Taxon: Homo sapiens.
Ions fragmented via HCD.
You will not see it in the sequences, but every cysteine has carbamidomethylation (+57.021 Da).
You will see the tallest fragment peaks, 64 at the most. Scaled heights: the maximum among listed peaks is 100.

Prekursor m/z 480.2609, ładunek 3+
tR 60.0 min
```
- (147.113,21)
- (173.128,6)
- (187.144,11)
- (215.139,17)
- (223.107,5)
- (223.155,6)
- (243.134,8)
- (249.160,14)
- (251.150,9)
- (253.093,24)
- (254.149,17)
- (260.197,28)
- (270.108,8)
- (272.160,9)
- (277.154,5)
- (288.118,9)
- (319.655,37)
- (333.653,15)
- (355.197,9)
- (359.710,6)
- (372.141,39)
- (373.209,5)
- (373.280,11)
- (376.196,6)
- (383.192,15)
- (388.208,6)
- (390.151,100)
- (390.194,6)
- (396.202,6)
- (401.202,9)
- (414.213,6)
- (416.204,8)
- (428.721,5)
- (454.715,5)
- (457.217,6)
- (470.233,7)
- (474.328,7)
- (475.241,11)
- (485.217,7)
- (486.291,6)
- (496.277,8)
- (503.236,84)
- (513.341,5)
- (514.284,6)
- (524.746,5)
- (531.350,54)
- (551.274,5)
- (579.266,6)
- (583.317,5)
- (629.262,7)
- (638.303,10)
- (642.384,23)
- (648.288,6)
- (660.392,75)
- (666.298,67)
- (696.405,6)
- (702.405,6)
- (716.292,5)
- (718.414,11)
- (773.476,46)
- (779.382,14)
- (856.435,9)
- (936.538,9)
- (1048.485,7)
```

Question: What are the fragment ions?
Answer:
ion	m/z
y1 +K	147.113
y2 +L	260.197
y3 +L	373.280
y3++	187.144
y4 +T	474.328
y5 +G	531.350
y6 +E	660.392
y7 +L	773.476
y8 +Y	936.538
b2 +DH	253.093
b3 +H	390.151
b4 +I	503.236
b5 +Y	666.298
b5++	333.653
b6 +L	779.382
b6++	390.194
b7++ +E	454.715
y5-H2O	513.341
y6-H2O	642.384
b3-H2O	372.141
b5-H2O	648.288
b9-H2O	1048.485
b9-H2O++	524.746
a4	475.241
a5	638.303
int. TL	215.139
int. HI-CO	223.155
int. LE	243.134
int. IY-CO	249.160
int. HI	251.150
int. GTL-H2O	254.149
int. EGT-H2O	270.108
int. GTL	272.160
int. IY	277.154
int. EGT	288.118
int. HHI	388.208
int. LEGT	401.202
int. HIY	414.213
int. HHIY	551.274

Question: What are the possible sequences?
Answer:
1. DHHIYLEGTLLK, 99%